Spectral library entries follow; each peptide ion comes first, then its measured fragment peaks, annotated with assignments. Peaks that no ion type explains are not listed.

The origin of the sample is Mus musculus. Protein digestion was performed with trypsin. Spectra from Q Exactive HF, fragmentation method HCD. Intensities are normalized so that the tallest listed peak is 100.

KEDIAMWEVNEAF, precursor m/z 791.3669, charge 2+
• m=120.08 i=100 Imm-F
• m=159.09 i=57 Imm-W
• m=166.09 i=86 y1
• m=237.12 i=37 y2
• m=240.13 i=12 b2-H2O
• m=258.15 i=15 b2
• m=297.12 i=17 internal NEA-H2O
• m=300.15 i=13 internal DIA
• m=315.13 i=38 internal NEA
• m=325.15 i=11 internal EVN-H2O
• m=343.16 i=26 internal EVN
• m=355.16 i=9 b3-H2O
• m=373.17 i=14 b3
• m=447.17 i=11 internal MWE
• m=486.26 i=16 b4
• m=557.29 i=20 b5
• m=673.31 i=12 b11²⁺
• m=688.33 i=36 b6
• m=874.41 i=21 b7
• m=1003.45 i=34 b8
• m=1102.53 i=17 b9
Assignment confidence: 99%

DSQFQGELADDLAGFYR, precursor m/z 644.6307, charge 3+
• m=120.08 i=100 Imm-F
• m=129.07 i=9 internal AG
• m=136.08 i=32 Imm-Y
• m=157.13 i=7 internal LA-CO
• m=158.09 i=10 y1-NH3
• m=175.12 i=58 y1
• m=185.06 i=7 b2-H2O
• m=185.13 i=10 internal LA
• m=187.07 i=13 internal GE
• m=201.12 i=18 internal DL-CO
• m=203.07 i=7 b2
• m=216.10 i=8 internal SQ
• m=229.12 i=6 internal DL
• m=276.13 i=14 internal QF
• m=300.16 i=13 internal GEL
• m=302.10 i=13 internal ADD
• m=313.11 i=16 b3-H2O
• m=321.16 i=18 y2-NH3
• m=331.12 i=15 b3
• m=338.18 i=10 y2
• m=415.18 i=12 internal LADD
• m=478.19 i=11 b4
• m=485.25 i=9 y3
• m=542.27 i=82 y4
• m=613.31 i=76 y5
• m=726.40 i=18 y6
• m=841.42 i=11 y7
• m=956.44 i=16 y8
• m=1027.49 i=9 y9
Assignment confidence: 99%

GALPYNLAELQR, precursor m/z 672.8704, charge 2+
• m=136.08 i=100 Imm-Y
• m=175.12 i=43 y1
• m=242.15 i=18 b3
• m=375.17 i=28 internal PYN
• m=416.26 i=15 y3
• m=545.31 i=17 y4
• m=552.30 i=18 y9²⁺
• m=616.34 i=40 y5
• m=729.42 i=23 y6
• m=843.47 i=47 y7
• m=1006.53 i=28 y8
• m=1103.58 i=54 y9
Assignment confidence: 99%